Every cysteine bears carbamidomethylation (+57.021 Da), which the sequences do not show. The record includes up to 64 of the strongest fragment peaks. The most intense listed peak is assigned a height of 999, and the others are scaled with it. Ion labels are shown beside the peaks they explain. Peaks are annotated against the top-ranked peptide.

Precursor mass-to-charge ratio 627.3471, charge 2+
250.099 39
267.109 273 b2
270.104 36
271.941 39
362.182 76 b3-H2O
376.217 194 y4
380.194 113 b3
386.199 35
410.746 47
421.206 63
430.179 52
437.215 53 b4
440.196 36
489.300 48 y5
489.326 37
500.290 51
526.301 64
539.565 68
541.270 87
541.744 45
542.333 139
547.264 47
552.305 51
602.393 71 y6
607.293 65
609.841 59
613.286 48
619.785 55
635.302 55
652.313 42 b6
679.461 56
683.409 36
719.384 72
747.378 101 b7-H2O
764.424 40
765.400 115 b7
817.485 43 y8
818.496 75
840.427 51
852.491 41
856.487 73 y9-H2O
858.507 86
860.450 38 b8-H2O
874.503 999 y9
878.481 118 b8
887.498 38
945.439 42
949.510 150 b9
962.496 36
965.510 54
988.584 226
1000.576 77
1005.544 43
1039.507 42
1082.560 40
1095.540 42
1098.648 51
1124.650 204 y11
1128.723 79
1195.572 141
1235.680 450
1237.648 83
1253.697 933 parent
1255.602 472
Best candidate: EHLGSQLIAGTK 99%
Formula: C54H92N16O18
Theoretical neutral mass: 1252.6776 Da
Precursor mass error: +1.7 ppm
Cleavages seen: 8 of 11
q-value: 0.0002
Precursor neutral mass: 1252.680 Da
Residues the ladder does not order: S5-Q6, G10-K12

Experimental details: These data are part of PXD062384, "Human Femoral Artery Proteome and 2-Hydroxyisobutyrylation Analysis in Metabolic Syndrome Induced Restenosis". Species sampled: Homo sapiens. The digestion used trypsin. Spectra were acquired on timsTOF Pro. Note that fragments of known charge are reported as if singly charged.